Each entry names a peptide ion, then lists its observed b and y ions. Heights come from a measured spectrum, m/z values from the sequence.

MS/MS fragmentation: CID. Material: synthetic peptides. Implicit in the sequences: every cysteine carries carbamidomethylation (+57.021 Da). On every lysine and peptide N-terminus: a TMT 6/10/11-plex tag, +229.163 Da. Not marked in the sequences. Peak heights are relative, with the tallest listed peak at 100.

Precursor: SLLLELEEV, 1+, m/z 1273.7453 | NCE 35
430.286;8 = b2
543.370;24 = b3
656.454;27 = b4
785.497;74 = b5
898.581;54 = b6
1027.624;88 = b7
1156.666;100 = b8

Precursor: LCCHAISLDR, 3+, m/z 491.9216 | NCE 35
175.119;16 = y1
290.146;2 = y2
343.254;3 = b1
400.691;90 = b4++
403.230;5 = y3
406.225;9 = y7++
436.209;100 = b5++
503.285;7 = b2
536.267;8 = b7++
592.810;4 = b8++
603.346;84 = y5
650.323;40 = b9++
663.316;24 = b3
674.383;50 = y6
800.375;4 = b4
811.442;3 = y7
871.412;1 = b5

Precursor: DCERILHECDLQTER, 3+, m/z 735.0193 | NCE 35
345.197;13 = b1
395.689;10 = b4++
505.228;7 = b2
508.773;3 = b6++
533.268;3 = y4
577.303;20 = b7++
594.259;10 = y9++
634.270;13 = b3
641.824;33 = b8++
646.352;77 = y5
650.801;3 = y10++
707.343;20 = y11++
721.840;13 = b9++
761.379;3 = y6
779.353;100 = b10++
785.394;17 = y12++
835.895;17 = b11++
899.924;30 = b12++
903.456;7 = b5
921.409;23 = y7
929.930;33 = y14++
950.448;3 = b13++
1014.969;37 = b14++
1016.540;10 = b6
1050.452;13 = y8
1187.511;7 = y9

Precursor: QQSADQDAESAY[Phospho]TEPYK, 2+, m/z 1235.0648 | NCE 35
358.229;4 = b1
376.276;14 = y1
486.287;10 = b2
539.339;2 = y2
573.319;8 = b3
636.392;84 = y3
644.357;10 = b4
734.334;1 = y10++
759.383;82 = b5
765.434;10 = y4
866.482;21 = y5
887.442;12 = b6
948.909;2 = y14++
992.425;1 = y15++
1002.469;100 = b7
1056.454;2 = y16++
1073.506;18 = b8
1109.512;22 = y6
1180.549;16 = y7
1202.549;49 = b9
1267.581;35 = y8
1289.581;8 = b10
1360.618;12 = b11
1396.624;3 = y9
1467.661;65 = y10
1582.688;8 = y11
1603.647;8 = b12
1704.695;2 = b13
1710.746;3 = y12
1825.773;7 = y13
1833.738;36 = b14
1896.810;3 = y14
1983.842;6 = y15

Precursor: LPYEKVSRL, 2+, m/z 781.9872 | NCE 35
343.254;35 = b1
375.235;1 = y3
416.284;1 = y5++
474.303;1 = y4
545.339;3 = b5++
594.873;3 = b6++
603.370;2 = b3
610.864;41 = y8++
638.389;2 = b7++
716.440;31 = b8++
732.413;13 = b4
831.561;15 = y5
960.604;2 = y6
1089.671;4 = b5
1123.667;2 = y7
1188.739;2 = b6
1220.720;100 = y8
1275.771;2 = b7

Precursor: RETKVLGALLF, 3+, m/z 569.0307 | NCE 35
166.086;3 = y1
279.170;8 = y2
386.271;1 = b1
487.313;7 = b4++
520.313;17 = y5
536.848;7 = b5++
593.390;6 = b6++
621.900;14 = b7++
657.419;62 = b8++
713.961;100 = b9++
770.503;42 = b10++